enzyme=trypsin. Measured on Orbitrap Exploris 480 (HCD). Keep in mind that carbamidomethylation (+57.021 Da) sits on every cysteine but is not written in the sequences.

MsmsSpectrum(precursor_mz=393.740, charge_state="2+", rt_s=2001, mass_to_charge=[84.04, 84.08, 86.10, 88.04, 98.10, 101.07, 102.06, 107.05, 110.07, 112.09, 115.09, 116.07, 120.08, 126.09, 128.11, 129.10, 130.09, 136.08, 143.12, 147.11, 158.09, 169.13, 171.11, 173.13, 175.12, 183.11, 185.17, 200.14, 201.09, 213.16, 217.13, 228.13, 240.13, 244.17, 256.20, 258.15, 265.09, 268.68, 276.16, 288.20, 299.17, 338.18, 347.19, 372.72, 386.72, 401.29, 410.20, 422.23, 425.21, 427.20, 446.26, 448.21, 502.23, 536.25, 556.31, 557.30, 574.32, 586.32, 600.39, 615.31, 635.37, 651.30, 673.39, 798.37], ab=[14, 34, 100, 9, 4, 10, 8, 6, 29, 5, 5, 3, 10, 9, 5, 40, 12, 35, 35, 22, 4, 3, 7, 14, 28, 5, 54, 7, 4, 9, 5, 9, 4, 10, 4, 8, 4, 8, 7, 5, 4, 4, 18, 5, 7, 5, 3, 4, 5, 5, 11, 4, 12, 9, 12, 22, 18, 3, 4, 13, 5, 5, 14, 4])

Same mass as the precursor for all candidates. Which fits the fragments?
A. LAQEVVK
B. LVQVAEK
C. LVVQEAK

B, LVQVAEK.

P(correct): 99%
Assigned peaks:
84.04: immonium E-H2O
84.08: immonium K-NH3
86.10: immonium L/I
101.07: immonium Q
102.06: immonium E
129.10: y1-H2O
130.09: y1-NH3
147.11: y1
185.17: a2
213.16: b2
258.15: y2-H2O
276.16: y2
299.17: int. QVA
347.19: y3
446.26: y4
556.31: y5-H2O
557.30: y5-NH3
574.32: y5
673.39: y6